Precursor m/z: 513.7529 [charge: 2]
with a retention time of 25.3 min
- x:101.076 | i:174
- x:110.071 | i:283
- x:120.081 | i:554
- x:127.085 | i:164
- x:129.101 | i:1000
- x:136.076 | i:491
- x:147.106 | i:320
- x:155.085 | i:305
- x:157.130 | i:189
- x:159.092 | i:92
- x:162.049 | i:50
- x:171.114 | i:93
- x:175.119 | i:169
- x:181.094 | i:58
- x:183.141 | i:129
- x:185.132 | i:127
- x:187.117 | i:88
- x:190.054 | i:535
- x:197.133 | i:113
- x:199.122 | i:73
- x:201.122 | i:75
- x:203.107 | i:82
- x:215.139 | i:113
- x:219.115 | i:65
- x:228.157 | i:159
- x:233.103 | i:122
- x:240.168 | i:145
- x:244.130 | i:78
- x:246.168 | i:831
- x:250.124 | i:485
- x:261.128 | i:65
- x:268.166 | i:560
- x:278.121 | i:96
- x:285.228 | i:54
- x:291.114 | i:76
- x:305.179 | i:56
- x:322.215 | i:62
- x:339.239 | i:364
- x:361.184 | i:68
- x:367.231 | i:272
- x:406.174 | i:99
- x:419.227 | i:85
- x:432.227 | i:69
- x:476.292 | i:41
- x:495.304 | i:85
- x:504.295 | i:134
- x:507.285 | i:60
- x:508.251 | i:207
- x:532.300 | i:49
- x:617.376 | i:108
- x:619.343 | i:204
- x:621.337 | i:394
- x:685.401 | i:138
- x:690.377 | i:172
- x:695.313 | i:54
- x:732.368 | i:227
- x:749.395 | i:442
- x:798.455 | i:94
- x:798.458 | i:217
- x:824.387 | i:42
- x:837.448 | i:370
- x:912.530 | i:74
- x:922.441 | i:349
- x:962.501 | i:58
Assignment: NYQLFDAR (near certain)
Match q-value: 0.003
Measured neutral mass: 1025.491 Da
Fragment assignments:
m/z 175.119: y1
m/z 361.184: y3
m/z 508.251: y4
m/z 621.337: y5
m/z 749.395: y6
m/z 406.174: b3
m/z 732.368: y6-NH3
m/z 120.081: immonium F
m/z 136.076: immonium Y

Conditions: The proteins were cleaved with trypsin.